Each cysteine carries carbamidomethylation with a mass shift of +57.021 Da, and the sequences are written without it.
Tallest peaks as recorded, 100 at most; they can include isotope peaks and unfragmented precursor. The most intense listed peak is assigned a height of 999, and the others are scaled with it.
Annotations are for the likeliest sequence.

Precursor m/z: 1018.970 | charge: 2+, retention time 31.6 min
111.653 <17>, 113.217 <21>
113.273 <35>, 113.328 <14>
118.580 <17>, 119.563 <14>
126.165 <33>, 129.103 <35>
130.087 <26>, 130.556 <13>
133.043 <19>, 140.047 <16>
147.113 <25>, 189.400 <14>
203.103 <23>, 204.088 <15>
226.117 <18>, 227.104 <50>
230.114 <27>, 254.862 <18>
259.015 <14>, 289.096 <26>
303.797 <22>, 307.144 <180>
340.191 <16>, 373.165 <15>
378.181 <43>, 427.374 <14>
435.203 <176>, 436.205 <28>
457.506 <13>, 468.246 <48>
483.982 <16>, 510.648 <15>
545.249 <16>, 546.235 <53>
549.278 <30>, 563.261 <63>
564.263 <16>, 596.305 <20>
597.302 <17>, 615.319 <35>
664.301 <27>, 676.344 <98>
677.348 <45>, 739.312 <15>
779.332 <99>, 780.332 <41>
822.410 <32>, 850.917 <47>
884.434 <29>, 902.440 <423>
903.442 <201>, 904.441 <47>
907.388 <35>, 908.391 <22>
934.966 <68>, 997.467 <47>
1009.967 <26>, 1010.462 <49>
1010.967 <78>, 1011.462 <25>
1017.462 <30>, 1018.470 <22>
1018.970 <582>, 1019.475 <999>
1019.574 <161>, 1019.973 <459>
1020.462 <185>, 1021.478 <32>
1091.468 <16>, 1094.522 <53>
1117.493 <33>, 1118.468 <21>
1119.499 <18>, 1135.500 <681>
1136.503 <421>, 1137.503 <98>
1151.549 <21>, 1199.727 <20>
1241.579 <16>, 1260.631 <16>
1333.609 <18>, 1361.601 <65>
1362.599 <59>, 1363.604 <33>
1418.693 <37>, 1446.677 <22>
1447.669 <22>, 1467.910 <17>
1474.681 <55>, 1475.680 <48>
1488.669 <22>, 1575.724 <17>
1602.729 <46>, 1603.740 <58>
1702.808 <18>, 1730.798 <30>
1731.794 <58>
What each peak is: 129.103 y1-H2O+, 130.087 y1-NH3+, 133.043 C(cam) immonium, 147.113 y1+, 227.104 internal PE, 230.114 b2+, 289.096 internal GAC, 307.144 y2+, 378.181 y3+, 435.203 y4+, 436.205 y4+ isotope, 468.246 internal PELQ, 546.235 y5-NH3+, 549.278 b4+, 563.261 y5+, 564.263 y5+ isotope, 596.305 internal PELQGA, 664.301 b5+, 676.344 y6+, 677.348 y6+ isotope, 779.332 b6+, 780.332 b6+ isotope, 884.434 y8-H2O+, 902.440 y8+, 903.442 y8+ isotope, 904.441 y8+ 2nd isotope, 907.388 b7+, 908.391 b7+ isotope, 1009.967 prec-H2O++, 1010.462 prec-NH3++, 1010.967 prec-NH3++ isotope, 1011.462 prec-NH3++ 2nd isotope, 1018.970 prec++, 1019.475 prec++ isotope, 1019.973 prec++ 2nd isotope, 1117.493 b9-H2O+, 1118.468 b9-NH3+, 1135.500 b9+, 1136.503 b9+ isotope, 1137.503 b9+ 2nd isotope, 1241.579 y11-NH3+, 1333.609 a11+, 1361.601 b11+, 1362.599 b11+ isotope, 1363.604 b11+ 2nd isotope, 1446.677 a12+, 1447.669 a12+ isotope, 1474.681 b12+, 1475.680 b12+ isotope, 1488.669 y13+, 1602.729 b13+, 1603.740 b13+ isotope, 1702.808 a15+, 1730.798 b15+, 1731.794 b15+ isotope
Rank 1: TQYRDDQLDPELQGACK [99%]
Monoisotopic mass: 2035.9269 Da; Share of listed intensity explained: 82%; Backbone bonds with an ion: 12 of 16; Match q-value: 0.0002; From protein: Golgi apparatus protein 1-like isoform X1 (LOC116292546, A0A6P8HIS0); Protein positions: 901-917; Neutral mass: 2035.925 Da

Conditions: Sample species: Actinia fragacea. Sample details: extract: SDT buffer protein extract, trypsin digest. Digest: trypsin. The fragmentation method was HCD, and the measurements were made on Q Exactive HF.